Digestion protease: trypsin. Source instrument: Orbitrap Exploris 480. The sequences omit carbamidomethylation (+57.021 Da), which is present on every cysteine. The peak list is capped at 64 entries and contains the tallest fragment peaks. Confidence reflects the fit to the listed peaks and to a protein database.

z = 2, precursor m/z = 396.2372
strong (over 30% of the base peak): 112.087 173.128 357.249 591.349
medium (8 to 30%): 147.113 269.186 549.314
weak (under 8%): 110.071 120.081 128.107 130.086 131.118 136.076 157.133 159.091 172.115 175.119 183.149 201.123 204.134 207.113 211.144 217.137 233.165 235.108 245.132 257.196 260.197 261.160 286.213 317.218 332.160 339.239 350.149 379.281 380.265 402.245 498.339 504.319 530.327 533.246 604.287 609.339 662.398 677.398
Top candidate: SISFPLK
Confidence: 98%
Also possible: n/a
Error: +1.2 ppm
Intensity explained: 49%
Matched peaks:
173.128	a2
357.249	y3
591.349	y5
147.113	y1
201.123	b2
120.081	F immonium
211.144	PL internal
332.160	SFP internal
183.149	PL-CO internal
260.197	y2
504.319	y4
207.113	SF-CO internal
130.086	y1-NH3
235.108	SF internal
339.239	y3-H2O